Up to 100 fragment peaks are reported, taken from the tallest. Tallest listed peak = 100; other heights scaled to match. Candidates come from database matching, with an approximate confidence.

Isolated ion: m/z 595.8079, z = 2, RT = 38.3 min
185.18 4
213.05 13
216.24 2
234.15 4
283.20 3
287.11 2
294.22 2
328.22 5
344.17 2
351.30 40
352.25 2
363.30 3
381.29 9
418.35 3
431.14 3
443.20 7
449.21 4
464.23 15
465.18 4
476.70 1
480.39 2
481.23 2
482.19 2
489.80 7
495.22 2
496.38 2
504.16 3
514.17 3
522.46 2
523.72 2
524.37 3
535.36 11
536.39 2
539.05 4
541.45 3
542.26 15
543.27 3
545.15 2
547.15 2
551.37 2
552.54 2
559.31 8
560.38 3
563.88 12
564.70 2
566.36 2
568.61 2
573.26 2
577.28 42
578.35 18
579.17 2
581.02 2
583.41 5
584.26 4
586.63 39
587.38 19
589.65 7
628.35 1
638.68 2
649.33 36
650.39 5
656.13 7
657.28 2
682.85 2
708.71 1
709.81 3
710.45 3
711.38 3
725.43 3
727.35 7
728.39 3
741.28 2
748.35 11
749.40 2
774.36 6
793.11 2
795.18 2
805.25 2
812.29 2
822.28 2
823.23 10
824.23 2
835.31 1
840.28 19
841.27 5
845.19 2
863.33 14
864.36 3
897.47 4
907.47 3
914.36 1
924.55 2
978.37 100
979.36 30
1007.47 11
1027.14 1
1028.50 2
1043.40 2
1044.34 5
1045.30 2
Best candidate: LVDDVNAIGM[+15.9949]K (very high)
PTMs: oxidation on M10 | Theoretical neutral mass: 1189.6013 Da | Intensity explained: 61% | From protein: Alpha-galactosidase (SAMN02745229_02998, A0A1M6APS8) | Location: 397-407 | Residues the ladder does not order: L1-V2
Explained peaks: 978.37 = y9, 351.30 = y3, 586.63 = prec-18(2+), 649.33 = y6, 979.36 = y9+i, 840.28 = b8, 542.26 = b5, 464.23 = y4, 863.33 = y8, 213.05 = b2, 748.35 = y7, 535.36 = y5, 823.23 = b8-17, 443.20 = b4, 727.35 = b7, 328.22 = b3, 1044.34 = b10, 841.27 = b8+i, 650.39 = y6+i, 185.18 = a2, 465.18 = y4+i, 897.47 = b9, 524.37 = b5-18, 543.27 = b5+i, 864.36 = y8+i, 710.45 = b7-17, 728.39 = b7+i, 294.22 = y2, 824.23 = b8-17+i, 749.40 = y7+i, 352.25 = y3+i, 536.39 = y5+i, 1045.30 = b10+i

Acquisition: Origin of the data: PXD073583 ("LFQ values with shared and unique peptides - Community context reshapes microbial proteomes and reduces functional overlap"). Synthetic consortia of gut-derived bacteria were grown as single cultures, pairwise cultures and four-member communities in YCFA medium with wheat straw fiber or fructose as the carbon source. Proteomes of cell pellets and supernatants were profiled to test how community partners, versus carbon source, shape each species' protein abundance and functional overlap. Sample conditions: medium: YCFA medium. Protease used: trypsin. Fragmentation | CID. Fragment m/z values are accurate only to about 0.5.